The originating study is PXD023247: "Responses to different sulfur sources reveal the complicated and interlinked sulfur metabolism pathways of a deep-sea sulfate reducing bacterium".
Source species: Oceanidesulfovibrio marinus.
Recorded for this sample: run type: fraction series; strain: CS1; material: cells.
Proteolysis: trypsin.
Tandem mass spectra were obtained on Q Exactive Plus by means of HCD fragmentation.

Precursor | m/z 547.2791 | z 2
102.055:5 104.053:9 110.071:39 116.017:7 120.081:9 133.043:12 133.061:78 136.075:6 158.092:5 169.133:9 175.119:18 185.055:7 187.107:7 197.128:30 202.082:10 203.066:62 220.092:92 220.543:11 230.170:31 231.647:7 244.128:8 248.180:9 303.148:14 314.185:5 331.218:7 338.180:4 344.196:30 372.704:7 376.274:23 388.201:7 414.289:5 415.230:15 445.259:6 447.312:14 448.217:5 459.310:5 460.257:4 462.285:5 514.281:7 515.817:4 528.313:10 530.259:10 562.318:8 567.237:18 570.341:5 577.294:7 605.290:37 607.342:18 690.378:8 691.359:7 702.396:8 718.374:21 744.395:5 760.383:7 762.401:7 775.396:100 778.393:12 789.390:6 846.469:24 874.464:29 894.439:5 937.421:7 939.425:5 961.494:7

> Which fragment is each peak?
- 133.043: immonium C(cam)
- 133.061: y1
- 187.107: int(VS)
- 202.082: y2-H2O
- 203.066: y2-NH3
- 220.092: y2
- 230.170: intact tag
- 244.128: int(GVS)
- 331.218: b1
- 445.259: b2
- 577.294: a3
- 605.290: b3
- 690.378: a4
- 718.374: b4
- 775.396: b5
- 846.469: a6
- 874.464: b6
- 961.494: b7

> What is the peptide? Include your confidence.
(+229.16)-TNC(+57.02)LGVSN
Confidence in the match: very strong, 99%